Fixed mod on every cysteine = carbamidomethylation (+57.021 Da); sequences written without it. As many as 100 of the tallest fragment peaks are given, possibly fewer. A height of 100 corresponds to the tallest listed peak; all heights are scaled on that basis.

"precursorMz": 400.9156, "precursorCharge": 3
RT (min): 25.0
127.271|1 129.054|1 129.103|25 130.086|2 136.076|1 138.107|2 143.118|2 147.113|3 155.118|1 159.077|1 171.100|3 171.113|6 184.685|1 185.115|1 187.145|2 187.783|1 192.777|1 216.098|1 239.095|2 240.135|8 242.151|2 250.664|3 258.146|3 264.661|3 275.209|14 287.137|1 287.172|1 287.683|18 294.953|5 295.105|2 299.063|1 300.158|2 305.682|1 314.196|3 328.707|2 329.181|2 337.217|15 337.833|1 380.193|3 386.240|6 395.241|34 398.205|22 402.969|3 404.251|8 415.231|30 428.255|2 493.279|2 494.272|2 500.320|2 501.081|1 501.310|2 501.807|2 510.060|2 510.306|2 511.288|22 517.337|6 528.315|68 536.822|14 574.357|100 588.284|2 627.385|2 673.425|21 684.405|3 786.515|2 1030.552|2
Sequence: KASQLVGIEKK
Confidence: confident
Alternative assignments: none
PTMs: none
Molecular formula: C53H97N15O16
Calculated monoisotopic mass: 1199.7238 Da
Precursor mass error: +1.0 ppm
Intensity explained: 91%
Bond coverage: 10 of 10
Precursor neutral mass: 1199.725 Da
Annotation: 147.11 = y1, 275.21 = y2, 138.11 = y2^2, 404.25 = y3, 517.34 = y4, 574.36 = y5, 287.68 = y5^2, 673.43 = y6, 337.22 = y6^2, 786.52 = y7, 501.31 = y9^2, 536.82 = y10^2, 287.17 = b3, 415.23 = b4, 528.32 = b5, 264.66 = b5^2, 627.39 = b6, 314.20 = b6^2, 684.41 = b7, 129.10 = y1-18, 130.09 = y1-17, 386.24 = y3-18, 328.71 = y6-17^2, 398.21 = b4-17, 510.31 = b5-18, 511.29 = b5-17, 305.68 = b6-17^2, 500.32 = a5, 395.24 = precursor-17^3, 143.12 = int(GI-28), 159.08 = int(AS), 171.11 = int(GI), 216.10 = int(SQ), 240.14 = int(EK-18), 242.15 = int(QL), 258.15 = int(EK), 287.14 = int(ASQ), 300.16 = int(GIE), 329.18 = int(SQL), 428.26 = int(SQLV), 501.81 = y9^2 iso1

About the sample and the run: Sample organism: Homo sapiens. Peptides were produced with trypsin as the protease. Spectra were acquired by HCD fragmentation.